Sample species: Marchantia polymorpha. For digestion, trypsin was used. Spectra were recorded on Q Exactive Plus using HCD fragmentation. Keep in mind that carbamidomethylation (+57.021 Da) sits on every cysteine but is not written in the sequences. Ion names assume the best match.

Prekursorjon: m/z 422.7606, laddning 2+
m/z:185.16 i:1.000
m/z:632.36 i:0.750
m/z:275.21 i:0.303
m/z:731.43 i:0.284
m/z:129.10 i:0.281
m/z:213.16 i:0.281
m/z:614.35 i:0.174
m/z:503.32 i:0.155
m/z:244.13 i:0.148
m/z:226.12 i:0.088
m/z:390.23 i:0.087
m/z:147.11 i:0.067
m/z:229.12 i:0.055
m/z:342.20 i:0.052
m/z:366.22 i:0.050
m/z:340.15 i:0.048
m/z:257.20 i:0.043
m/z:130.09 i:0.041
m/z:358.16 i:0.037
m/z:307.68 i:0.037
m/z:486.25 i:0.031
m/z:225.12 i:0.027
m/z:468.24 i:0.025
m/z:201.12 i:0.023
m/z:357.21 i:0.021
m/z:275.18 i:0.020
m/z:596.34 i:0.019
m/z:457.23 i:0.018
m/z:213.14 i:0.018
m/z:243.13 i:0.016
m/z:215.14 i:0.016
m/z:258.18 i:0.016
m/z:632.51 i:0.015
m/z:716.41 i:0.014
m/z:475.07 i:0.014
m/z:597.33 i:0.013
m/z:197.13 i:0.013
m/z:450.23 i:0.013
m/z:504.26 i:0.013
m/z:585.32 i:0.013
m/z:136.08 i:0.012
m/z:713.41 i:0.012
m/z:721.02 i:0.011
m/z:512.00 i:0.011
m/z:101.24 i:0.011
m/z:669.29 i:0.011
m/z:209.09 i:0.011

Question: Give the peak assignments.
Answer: y1 (147.11), y2 (275.21), y3 (390.23), y4 (503.32), y5 (632.36), y6 (731.43), y6 2+ (366.22), b2 (213.16), b3 (342.20), y1-H2O (129.10), y1-NH3 (130.09), y2-H2O (257.20), y2-NH3 (258.18), y5-H2O (614.35), y5-H2O 2+ (307.68), y6-H2O (713.41), y6-H2O 2+ (357.21), a2 (185.16), int VE-CO (201.12), int EL-CO (215.14), int EL-H2O (225.12), int VE (229.12), int EL (243.13), int DK (244.13), int ELD-H2O (340.15), int ELD (358.16), int VELD (457.23), int ELDK (486.25)

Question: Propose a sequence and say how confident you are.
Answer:
1) LVELDKK	very high, 99%

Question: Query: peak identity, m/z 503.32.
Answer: The signal at m/z 503.32 is annotated y4: the last 4 residues (LDKK), charge 1+.

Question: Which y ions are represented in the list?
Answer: y1, y2, y3, y4, y5 and y6.

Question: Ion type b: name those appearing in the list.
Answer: b2 and b3.